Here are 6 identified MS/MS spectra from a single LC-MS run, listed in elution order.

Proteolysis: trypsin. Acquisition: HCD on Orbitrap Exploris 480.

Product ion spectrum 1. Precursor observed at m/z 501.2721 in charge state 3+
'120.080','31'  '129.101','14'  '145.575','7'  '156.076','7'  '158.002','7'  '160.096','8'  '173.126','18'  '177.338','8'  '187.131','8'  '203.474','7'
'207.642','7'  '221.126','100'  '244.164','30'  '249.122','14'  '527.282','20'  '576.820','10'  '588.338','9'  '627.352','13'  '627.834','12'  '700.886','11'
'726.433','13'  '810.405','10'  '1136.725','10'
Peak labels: {"244.164": "y2 +PK", "588.338": "y6", "527.282": "y10²⁺", "576.820": "y11²⁺ +V", "627.352": "y12²⁺ +T", "700.886": "y13²⁺ +F", "249.122": "b2 +TF", "129.101": "y1-H2O", "221.126": "a2", "120.080": "imm F"}
Ranking:
* TFTVNLTHSGSLPK [strong, 90%]
Calculated monoisotopic mass: 1500.7936 Da
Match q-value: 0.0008

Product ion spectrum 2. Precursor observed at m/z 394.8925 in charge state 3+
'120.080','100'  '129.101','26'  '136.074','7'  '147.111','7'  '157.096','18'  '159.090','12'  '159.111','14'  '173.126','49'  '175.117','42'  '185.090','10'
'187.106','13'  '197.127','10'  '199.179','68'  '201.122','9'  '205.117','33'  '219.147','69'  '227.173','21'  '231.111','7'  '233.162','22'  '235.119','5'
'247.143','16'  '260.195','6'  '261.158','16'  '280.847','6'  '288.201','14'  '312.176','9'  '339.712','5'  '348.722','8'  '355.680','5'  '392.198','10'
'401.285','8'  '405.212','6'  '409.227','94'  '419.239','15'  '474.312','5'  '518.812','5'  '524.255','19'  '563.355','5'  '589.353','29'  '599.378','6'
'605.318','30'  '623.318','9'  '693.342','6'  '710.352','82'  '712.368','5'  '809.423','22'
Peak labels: {"175.117": "y1 +R", "312.176": "y2 +H", "409.227": "y3 +P", "205.117": "y3²⁺", "524.255": "y4 +D", "623.318": "y5 +V", "710.352": "y6 +S", "355.680": "y6²⁺", "809.423": "y7 +V", "405.212": "y7²⁺", "227.173": "b2 +IL", "392.198": "y3-NH3", "605.318": "y5-H2O", "199.179": "a2", "159.111": "internal VS-CO", "187.106": "internal VS", "219.147": "internal FV-CO", "233.162": "internal LF-CO", "235.119": "internal PH", "247.143": "internal FV", "261.158": "internal LF", "120.080": "imm F"}
Ranking:
* ILFVSVDPHR [very strong, 99%]
Calculated monoisotopic mass: 1181.6557 Da
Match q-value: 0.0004

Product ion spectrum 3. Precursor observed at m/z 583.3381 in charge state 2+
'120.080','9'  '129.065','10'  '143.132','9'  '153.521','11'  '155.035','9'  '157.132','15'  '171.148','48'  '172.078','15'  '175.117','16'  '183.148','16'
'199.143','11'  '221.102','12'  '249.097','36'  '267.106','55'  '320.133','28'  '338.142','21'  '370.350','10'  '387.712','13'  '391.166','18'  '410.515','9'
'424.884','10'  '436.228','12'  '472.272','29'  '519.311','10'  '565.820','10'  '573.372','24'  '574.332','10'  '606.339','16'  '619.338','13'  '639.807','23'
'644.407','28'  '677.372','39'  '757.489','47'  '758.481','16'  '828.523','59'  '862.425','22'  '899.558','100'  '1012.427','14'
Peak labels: {"175.117": "y1 +R", "573.372": "y5", "644.407": "y6 +A", "757.489": "y7 +L", "828.523": "y8 +A", "899.558": "y9 +A", "267.106": "b2 +EH", "338.142": "b3 +A", "249.097": "b2-H2O", "320.133": "b3-H2O", "391.166": "b4-H2O", "574.332": "precursor-H2O²⁺"}
Ranking:
* EHAALAALLTR [very strong, 99%]
Calculated monoisotopic mass: 1164.6615 Da
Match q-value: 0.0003

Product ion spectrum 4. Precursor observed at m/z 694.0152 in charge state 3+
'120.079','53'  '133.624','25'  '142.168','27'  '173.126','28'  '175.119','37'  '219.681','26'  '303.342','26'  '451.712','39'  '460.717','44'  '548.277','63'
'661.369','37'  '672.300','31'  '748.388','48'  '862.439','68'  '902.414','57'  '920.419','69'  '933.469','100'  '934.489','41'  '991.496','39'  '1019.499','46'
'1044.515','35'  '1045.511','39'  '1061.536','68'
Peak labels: {"175.119": "y1 +R", "548.277": "y4 +EML", "661.369": "y5 +I", "748.388": "y6 +S", "862.439": "y7 +N", "933.469": "y8 +A", "1061.536": "y9 +Q", "672.300": "b6", "920.419": "b8 +FT", "460.717": "b8²⁺", "1019.499": "b9 +V", "1044.515": "y9-NH3", "902.414": "b8-H2O", "451.712": "b8-H2O²⁺", "991.496": "a9", "120.079": "imm F", "1045.511": "y9-NH3+i"}
Ranking:
* MTRPGEFTVQANSIEMLR [strong, 90%]
Calculated monoisotopic mass: 2079.0241 Da
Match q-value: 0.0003

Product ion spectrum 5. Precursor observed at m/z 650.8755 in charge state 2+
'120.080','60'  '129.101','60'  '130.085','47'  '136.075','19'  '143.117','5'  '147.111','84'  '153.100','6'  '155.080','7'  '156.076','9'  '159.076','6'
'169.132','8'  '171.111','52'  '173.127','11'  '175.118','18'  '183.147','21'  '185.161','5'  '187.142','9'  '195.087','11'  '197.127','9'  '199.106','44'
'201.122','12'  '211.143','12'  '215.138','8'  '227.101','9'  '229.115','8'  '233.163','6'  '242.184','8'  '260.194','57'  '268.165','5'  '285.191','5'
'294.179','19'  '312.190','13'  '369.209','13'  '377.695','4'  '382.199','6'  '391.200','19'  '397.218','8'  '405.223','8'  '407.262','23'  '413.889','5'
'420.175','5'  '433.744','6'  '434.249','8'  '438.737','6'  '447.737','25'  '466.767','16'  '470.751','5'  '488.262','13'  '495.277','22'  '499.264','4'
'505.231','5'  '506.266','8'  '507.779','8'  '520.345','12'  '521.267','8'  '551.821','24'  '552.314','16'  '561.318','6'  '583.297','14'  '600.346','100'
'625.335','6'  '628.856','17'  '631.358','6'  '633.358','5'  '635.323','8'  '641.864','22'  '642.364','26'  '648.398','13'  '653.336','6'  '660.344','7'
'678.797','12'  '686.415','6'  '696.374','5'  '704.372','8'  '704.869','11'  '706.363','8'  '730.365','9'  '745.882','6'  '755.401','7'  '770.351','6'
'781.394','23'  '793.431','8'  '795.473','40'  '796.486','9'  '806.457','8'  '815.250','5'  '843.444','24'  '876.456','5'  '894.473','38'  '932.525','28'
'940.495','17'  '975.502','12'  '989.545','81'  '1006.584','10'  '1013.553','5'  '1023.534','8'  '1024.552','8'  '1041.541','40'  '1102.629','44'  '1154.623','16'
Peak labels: {"147.111": "y1 +K", "260.194": "y2 +L", "407.262": "y3 +F", "520.345": "y4 +L", "648.398": "y5 +Q", "795.473": "y6 +F", "932.525": "y7 +H", "466.767": "y7²⁺", "989.545": "y8 +G", "495.277": "y8²⁺", "1102.629": "y9 +L", "551.821": "y9²⁺", "600.346": "y10²⁺ +P", "199.106": "b2 +TP", "312.190": "b3 +L", "369.209": "b4 +G", "506.266": "b5 +H", "653.336": "b6 +F", "781.394": "b7 +Q", "391.200": "b7²⁺", "894.473": "b8 +L", "447.737": "b8²⁺", "1041.541": "b9 +F", "1154.623": "b10 +L", "129.101": "y1-H2O", "130.085": "y1-NH3", "242.184": "y2-H2O", "294.179": "b3-H2O", "488.262": "b5-H2O", "635.323": "b6-H2O", "876.456": "b8-H2O", "438.737": "b8-H2O²⁺", "1023.534": "b9-H2O", "171.111": "a2", "625.335": "a6", "1013.553": "a9", "641.864": "precursor-H2O²⁺", "183.147": "internal PL-CO", "195.087": "internal GH", "211.143": "internal PL", "268.165": "internal PLG", "405.223": "internal PLGH", "120.080": "imm F", "642.364": "precursor-H2O²⁺+i"}
Ranking:
* TPLGHFQLFLK [very strong, 99%]
Calculated monoisotopic mass: 1299.7339 Da
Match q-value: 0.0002

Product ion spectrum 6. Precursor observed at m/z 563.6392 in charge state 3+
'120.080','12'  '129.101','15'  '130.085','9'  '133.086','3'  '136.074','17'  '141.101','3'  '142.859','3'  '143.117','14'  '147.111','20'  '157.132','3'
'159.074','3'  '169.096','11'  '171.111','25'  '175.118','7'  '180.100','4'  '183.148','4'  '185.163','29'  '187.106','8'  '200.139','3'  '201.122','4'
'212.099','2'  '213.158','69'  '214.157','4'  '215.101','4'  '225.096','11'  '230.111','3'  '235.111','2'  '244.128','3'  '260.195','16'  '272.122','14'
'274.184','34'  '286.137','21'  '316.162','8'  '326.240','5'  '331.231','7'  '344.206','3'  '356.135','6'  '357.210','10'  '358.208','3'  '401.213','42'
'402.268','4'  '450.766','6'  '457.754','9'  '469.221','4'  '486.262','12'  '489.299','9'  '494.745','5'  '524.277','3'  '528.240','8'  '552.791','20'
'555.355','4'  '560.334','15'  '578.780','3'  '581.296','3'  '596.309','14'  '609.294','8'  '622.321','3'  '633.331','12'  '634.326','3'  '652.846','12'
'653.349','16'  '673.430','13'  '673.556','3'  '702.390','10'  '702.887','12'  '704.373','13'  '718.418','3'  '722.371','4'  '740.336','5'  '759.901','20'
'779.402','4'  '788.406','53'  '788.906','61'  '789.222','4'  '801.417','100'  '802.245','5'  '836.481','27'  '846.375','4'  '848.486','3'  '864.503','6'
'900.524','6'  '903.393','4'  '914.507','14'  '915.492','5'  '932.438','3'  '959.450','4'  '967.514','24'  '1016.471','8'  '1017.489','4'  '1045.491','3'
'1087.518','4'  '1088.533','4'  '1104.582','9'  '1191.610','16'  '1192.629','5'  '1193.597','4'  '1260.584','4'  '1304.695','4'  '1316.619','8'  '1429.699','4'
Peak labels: {"147.111": "y1 +K", "260.195": "y2 +L", "331.231": "y3 +A", "402.268": "y4 +A", "489.299": "y5 +S", "560.334": "y6 +A", "836.481": "y8 +YL", "967.514": "y9 +M", "1104.582": "y10 +H", "552.791": "y10²⁺", "1191.610": "y11 +S", "596.309": "y11²⁺", "1304.695": "y12 +L", "652.846": "y12²⁺", "702.390": "y13²⁺ +V", "759.901": "y14²⁺ +D", "788.406": "y15²⁺ +G", "171.111": "b2 +LG", "286.137": "b3 +D", "722.371": "b7", "1016.471": "b9 +MY", "1429.699": "b14", "129.101": "y1-H2O", "130.085": "y1-NH3", "779.402": "y15-H2O²⁺", "704.373": "b7-H2O", "143.117": "a2", "230.111": "internal ASA", "272.122": "internal GDV", "356.135": "internal SHM", "469.221": "internal LSHM", "136.074": "imm Y", "653.349": "y12²⁺+i", "702.887": "y13²⁺+i", "788.906": "y15²⁺+i"}
Ranking:
* LGDVLSHMYLASAALK [very strong, 99%]
Calculated monoisotopic mass: 1687.8967 Da
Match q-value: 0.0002
Apparently also in the isolation window: VLLPAFPDVR, charge 2, m/z 563.83; its peaks: y1 175.118, b2 213.158, y2 274.184, b3 326.240, y4 486.262, y5 633.331, y7 801.417, y8 914.507